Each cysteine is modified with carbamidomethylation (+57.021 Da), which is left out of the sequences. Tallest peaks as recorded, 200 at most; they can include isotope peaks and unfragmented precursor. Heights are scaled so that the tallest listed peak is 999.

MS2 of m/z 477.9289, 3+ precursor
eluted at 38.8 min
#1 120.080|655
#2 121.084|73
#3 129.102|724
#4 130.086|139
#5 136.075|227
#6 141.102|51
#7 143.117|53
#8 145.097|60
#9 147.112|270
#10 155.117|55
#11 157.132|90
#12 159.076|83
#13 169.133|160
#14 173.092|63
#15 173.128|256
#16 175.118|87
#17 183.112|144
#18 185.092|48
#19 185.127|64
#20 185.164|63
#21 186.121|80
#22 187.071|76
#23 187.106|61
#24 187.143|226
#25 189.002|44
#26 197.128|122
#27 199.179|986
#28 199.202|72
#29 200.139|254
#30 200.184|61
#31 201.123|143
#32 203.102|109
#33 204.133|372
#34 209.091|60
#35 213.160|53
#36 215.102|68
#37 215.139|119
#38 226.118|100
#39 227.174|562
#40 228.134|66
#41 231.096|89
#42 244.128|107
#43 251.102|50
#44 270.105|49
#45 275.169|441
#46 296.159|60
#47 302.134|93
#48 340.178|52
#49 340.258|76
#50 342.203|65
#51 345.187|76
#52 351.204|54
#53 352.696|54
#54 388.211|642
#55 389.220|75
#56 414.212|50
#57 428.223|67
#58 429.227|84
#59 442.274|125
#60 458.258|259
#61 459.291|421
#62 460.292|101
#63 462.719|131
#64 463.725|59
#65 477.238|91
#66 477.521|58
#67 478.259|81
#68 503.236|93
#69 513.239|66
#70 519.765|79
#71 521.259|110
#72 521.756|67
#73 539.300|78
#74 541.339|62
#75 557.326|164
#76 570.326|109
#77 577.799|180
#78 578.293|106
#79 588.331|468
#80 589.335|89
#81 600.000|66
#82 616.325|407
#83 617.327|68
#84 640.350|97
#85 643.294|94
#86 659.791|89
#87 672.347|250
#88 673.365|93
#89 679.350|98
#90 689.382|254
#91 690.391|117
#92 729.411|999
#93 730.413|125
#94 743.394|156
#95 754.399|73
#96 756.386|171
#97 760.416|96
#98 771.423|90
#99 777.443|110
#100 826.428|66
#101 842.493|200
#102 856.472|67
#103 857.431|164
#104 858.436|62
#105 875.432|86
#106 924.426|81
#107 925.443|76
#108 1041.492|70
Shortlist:
1) DKTLVDATEALAGK (confidence 0.99)
Intensity explained: 32% | Bonds covered: 11 of 13 | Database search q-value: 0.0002 | Protein: protein-disulfide reductase (C32D5.8, Q65ZJ7) | Protein positions: 40-53
Annotation: y1-H2O = 129.102; y1-NH3 = 130.086; y1 = 147.112; b3++ = 173.092; y2-H2O = 186.121; y2-NH3 = 187.106; y2 = 204.133; b2-H2O = 226.118; b2 = 244.128; y3 = 275.169; int ATE = 302.134; b8-NH3++ = 414.212; b4 = 458.258; y5 = 459.291; y5 isotope = 460.292; b5 = 557.326; y6-H2O = 570.326; y6 = 588.331; y6 isotope = 589.335; b6 = 672.347; y7 = 689.382; y7 isotope = 690.391; b7 = 743.394; y8 = 760.416; b8-H2O = 826.428; y9-H2O = 857.431; y9-H2O isotope = 858.436; y9 = 875.432

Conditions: The origin of the sample is Caenorhabditis elegans. Conditions of this sample: material: embryos; treatment: heat stress (26 °C); extract: GFP-Trap immunoprecipitation. Digestion was done with trypsin. The peptide ions were fragmented by HCD; the mass spectrometer was Orbitrap Exploris 480.